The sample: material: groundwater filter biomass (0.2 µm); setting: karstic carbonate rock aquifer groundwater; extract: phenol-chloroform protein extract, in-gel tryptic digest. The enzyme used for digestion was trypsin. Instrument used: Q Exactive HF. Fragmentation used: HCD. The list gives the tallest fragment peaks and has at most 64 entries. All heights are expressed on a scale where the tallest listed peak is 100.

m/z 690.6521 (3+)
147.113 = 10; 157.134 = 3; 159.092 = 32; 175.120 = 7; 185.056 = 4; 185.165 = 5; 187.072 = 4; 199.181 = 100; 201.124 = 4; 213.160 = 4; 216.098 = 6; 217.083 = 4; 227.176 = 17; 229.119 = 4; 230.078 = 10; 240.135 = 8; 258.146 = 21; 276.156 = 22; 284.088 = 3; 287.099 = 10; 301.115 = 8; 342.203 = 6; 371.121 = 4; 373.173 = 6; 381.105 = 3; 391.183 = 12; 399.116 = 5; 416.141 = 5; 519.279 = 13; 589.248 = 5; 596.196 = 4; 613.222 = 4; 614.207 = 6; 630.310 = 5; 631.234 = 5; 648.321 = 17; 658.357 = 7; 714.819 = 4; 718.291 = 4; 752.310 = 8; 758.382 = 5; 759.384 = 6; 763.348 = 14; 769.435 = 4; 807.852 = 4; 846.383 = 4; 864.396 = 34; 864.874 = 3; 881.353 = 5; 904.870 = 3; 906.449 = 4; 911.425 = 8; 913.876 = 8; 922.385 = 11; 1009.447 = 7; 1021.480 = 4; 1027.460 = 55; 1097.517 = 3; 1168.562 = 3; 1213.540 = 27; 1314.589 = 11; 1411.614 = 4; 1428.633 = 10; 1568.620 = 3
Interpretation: LIDNGENTWYTDEKDEK - near certain
Modifications: none
Chemical formula: C89H132N22O35
Theoretical neutral mass: 2068.9225 Da
Error: +5.8 ppm
Cleavages seen: 14 of 16
Order not fixed by the main ion series: G5-E6
Annotation: 147.113: y1; 276.156: y2; 391.183: y3; 519.279: y4; 648.321: y5; 763.348: y6; 864.396: y7; 1027.460: y8; 1213.540: y9; 1314.589: y10; 1428.633: y11; 714.819: y11^2; 807.852: y13^2; 864.874: y14^2; 922.385: y15^2; 227.176: b2; 342.203: b3; 258.146: y2-H2O; 373.173: y3-H2O; 630.310: y5-H2O; 846.383: y7-H2O; 1009.447: y8-H2O; 1411.614: y11-NH3; 913.876: y15-NH3^2; 199.181: a2; 187.072: int GE; 201.124: int ID-CO; 216.098: int NT; 217.083: int TD; 229.119: int ID; 230.078: int DN; 287.099: int DNG; 301.115: int NGE; 416.141: int DNGE; 159.092: immonium W